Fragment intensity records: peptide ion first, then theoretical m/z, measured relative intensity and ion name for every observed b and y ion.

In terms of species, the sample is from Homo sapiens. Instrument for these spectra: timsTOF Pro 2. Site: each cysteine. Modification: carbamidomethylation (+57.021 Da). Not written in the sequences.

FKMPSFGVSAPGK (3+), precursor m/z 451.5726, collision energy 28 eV
276.171 65 b_2
301.187 100 y_3
372.224 66 y_4
407.211 47 b_3
459.256 40 y_5
473.753 22 y_10(2+)
558.325 48 y_6
591.296 32 b_5
615.346 48 y_7
738.364 39 b_6
762.414 32 y_8
795.386 18 b_7
849.446 20 y_9
894.454 32 b_8
1052.523 40 b_10
1077.540 41 y_11

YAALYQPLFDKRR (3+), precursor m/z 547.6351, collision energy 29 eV
235.108 31 b_2
306.145 14 b_3
459.315 4 y_3
466.277 39 y_7(2+)
530.307 20 y_8(2+)
574.342 5 y_4
611.838 28 y_9(2+)
668.380 17 y_10(2+)
703.899 100 y_11(2+)
739.417 29 y_12(2+)
834.494 10 y_6
931.547 3 y_7
1059.606 12 y_8

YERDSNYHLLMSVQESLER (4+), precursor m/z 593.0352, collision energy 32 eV
381.193 25 y_6(2+)
417.246 33 y_3
504.278 37 y_4
533.223 37 b_8(2+)
564.241 22 b_4
589.765 100 b_9(2+)
633.320 22 y_5
646.307 51 b_10(2+)
711.827 33 b_11(2+)
755.343 24 b_12(2+)
761.379 49 y_6
765.316 20 b_6
804.877 29 b_13(2+)
928.380 25 b_7
933.428 31 b_15(2+)
1065.438 18 b_8
1078.520 16 y_9
1178.522 4 b_9

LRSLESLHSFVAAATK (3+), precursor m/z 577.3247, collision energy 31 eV
248.160 45 y_2
357.224 93 b_3
466.253 23 y_9(2+)
468.767 95 b_8(2+)
470.309 54 b_4
512.283 72 b_9(2+)
522.795 92 y_10(2+)
560.340 58 y_6
566.311 70 y_11(2+)
585.817 84 b_10(2+)
599.351 25 b_5
635.351 43 b_11(2+)
670.870 77 b_12(2+)
686.383 57 b_6
687.375 30 y_13(2+)
706.388 100 b_13(2+)
707.409 47 y_7
741.907 68 b_14(2+)
794.441 96 y_8
799.467 49 b_7
931.500 22 y_9
1170.627 25 b_10

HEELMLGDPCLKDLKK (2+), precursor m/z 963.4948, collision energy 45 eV
267.109 95 b_2
388.292 33 y_3
396.151 54 b_3
509.235 35 b_4
640.276 47 b_5
753.360 76 b_6
810.381 57 b_7
925.408 97 b_8
1001.581 26 y_8
1116.608 10 y_9
1173.630 70 y_10
1286.714 44 y_11
1538.698 100 b_13

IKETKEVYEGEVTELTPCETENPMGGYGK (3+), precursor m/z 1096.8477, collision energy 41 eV
703.364 56 b_12(2+)
709.334 71 y_7
720.300 87 y_13(2+)
770.824 53 y_14(2+)
818.409 90 b_14(2+)
925.475 100 b_16(2+)
974.002 88 b_17(2+)
1084.977 10 y_20(2+)
1182.510 43 y_11
1290.605 91 b_22(2+)
1306.652 32 b_11
1439.593 8 y_13
1540.641 30 y_14

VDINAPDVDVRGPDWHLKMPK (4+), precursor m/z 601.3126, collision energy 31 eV
244.166 88 y_2
375.206 73 y_3
442.230 62 b_4
470.265 31 y_7(2+)
503.301 19 y_4
513.267 65 b_5
616.385 88 y_5
732.360 97 b_14(2+)
732.401 100 y_12(2+)
789.914 59 y_13(2+)
824.415 57 b_8
839.448 80 y_14(2+)
896.962 90 y_15(2+)
939.523 83 y_7
945.488 87 y_16(2+)
981.007 98 y_17(2+)
1038.028 86 y_18(2+)
1038.510 73 b_10

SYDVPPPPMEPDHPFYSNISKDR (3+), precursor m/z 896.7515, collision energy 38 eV
366.130 71 b_3
465.198 44 b_4
562.251 47 b_5
659.304 49 b_6
966.949 7 y_16(2+)
1064.002 55 y_18(2+)
1112.528 57 y_19(2+)
1113.492 100 b_10

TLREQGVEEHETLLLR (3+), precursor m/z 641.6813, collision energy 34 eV
215.139 18 b_2
343.185 23 b_6(2+)
371.240 17 b_3
401.287 15 y_3
441.264 100 y_7(2+)
457.241 18 b_8(2+)
500.283 13 b_4
505.785 32 y_8(2+)
514.371 19 y_4
521.762 22 b_9(2+)
570.306 28 y_9(2+)
590.291 62 b_10(2+)
615.419 29 y_5
619.841 24 y_10(2+)
628.341 25 b_5
648.351 12 y_11(2+)
654.813 61 b_11(2+)
685.363 33 b_6
705.336 52 b_12(2+)
712.381 13 y_12(2+)
744.461 53 y_6
761.878 19 b_13(2+)
776.902 19 y_13(2+)
784.431 72 b_7
818.420 26 b_14(2+)
874.963 18 b_15(2+)
881.520 49 y_7
913.474 33 b_8
1010.563 22 y_8
1042.516 48 b_9
1139.605 38 y_9
1295.695 15 y_11

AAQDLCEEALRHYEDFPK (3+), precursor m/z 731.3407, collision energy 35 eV
386.167 31 b_4
391.234 28 y_3
499.251 30 b_5
546.267 69 y_8(2+)
638.328 46 y_10(2+)
702.849 32 y_11(2+)
767.370 58 y_12(2+)
798.367 10 y_6
847.386 64 y_13(2+)
901.394 34 b_15(2+)
903.928 62 y_14(2+)
935.426 32 y_7
961.441 100 y_15(2+)
974.928 20 b_16(2+)
1025.470 54 y_16(2+)
1101.488 24 b_10
1257.589 15 b_11

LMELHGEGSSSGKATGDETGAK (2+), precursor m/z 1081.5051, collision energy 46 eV
505.262 46 y_5
624.317 100 b_5
778.358 77 y_8
810.381 69 b_7
849.395 39 y_9
954.435 64 b_9

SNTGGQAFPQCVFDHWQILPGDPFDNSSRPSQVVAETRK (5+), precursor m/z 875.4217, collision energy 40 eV
616.269 56 b_7
703.410 26 y_6
722.897 10 y_13(2+)
763.337 35 b_8
779.918 9 y_14(2+)
1037.465 100 b_18(2+)
1094.007 10 b_19(2+)
1094.043 56 y_20(2+)
1408.132 64 b_25(2+)

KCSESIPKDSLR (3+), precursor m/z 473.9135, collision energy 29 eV
288.203 36 y_2
289.133 29 b_2
358.208 29 y_6(2+)
375.235 27 y_3
458.267 46 y_8(2+)
490.262 39 y_4
505.208 23 b_4
523.253 25 b_9(2+)
566.304 33 y_10(2+)
592.240 53 b_5
618.357 100 y_5
646.319 63 y_11(2+)
705.324 26 b_6
715.410 46 y_6
828.494 37 y_7
915.526 25 y_8
1044.568 8 y_9
1131.600 7 y_10